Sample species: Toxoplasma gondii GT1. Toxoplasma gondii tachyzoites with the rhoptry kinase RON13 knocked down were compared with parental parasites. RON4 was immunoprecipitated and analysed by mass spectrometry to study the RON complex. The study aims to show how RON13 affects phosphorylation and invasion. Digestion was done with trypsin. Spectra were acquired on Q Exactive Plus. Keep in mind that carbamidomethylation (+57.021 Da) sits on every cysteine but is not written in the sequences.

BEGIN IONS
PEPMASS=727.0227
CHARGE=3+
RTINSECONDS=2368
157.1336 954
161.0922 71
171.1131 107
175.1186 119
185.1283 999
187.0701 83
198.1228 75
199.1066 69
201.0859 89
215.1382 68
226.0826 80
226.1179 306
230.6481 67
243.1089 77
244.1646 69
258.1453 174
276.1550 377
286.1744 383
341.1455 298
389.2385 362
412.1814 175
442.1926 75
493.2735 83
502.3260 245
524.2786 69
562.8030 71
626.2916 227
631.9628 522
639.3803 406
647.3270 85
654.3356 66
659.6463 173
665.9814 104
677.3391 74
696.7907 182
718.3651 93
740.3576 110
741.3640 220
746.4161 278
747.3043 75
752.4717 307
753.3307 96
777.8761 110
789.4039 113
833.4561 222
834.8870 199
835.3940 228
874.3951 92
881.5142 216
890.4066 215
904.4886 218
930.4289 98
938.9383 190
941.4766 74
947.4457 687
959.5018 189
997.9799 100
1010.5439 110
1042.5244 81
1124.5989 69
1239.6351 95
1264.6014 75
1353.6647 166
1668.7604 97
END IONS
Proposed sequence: ALTPQDAENDNEELHLIEK
Est. probability: 0.99
Next best: none
Modifications: none
Formula: C92H147N25O36
Calculated mass: 2178.0441 Da
Error: +1.0 ppm
Explained intensity: 71%
Cleavages seen: 13 of 18
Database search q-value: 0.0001
Protein match: SnoRNA binding domain-containing protein (TGGT1_244100, S7UEN2)
Position in protein: 113-131
Species: Toxoplasma gondii
Measured neutral mass: 2178.046 Da
Fragment annotation: 157.1336 -> a2+, 171.1131 -> internal TP-CO, 185.1283 -> b2+, 187.0701 -> internal DA, 198.1228 -> internal PQ-CO, 199.1066 -> internal TP, 201.0859 -> internal AE, 215.1382 -> internal LT, 226.1179 -> internal PQ, 258.1453 -> y2-H2O+, 276.1550 -> y2+, 286.1744 -> b3+, 341.1455 -> internal PQD, 389.2385 -> y3+, 412.1814 -> internal PQDA, 442.1926 -> internal TPQD, 493.2735 -> b5-H2O+, 502.3260 -> y4+, 562.8030 -> y9++, 631.9628 -> y16+++, 639.3803 -> y5+, 677.3391 -> y11++, 752.4717 -> y6+, 834.8870 -> y14++, 835.3940 -> y14++ M+1, 881.5142 -> y7+, 890.4066 -> y15-NH3++, 938.9383 -> y16-NH3++, 947.4457 -> y16++, 997.9799 -> y17++, 1010.5439 -> y8+, 1124.5989 -> y9+, 1239.6351 -> y10+, 1353.6647 -> y11+, 1668.7604 -> y14+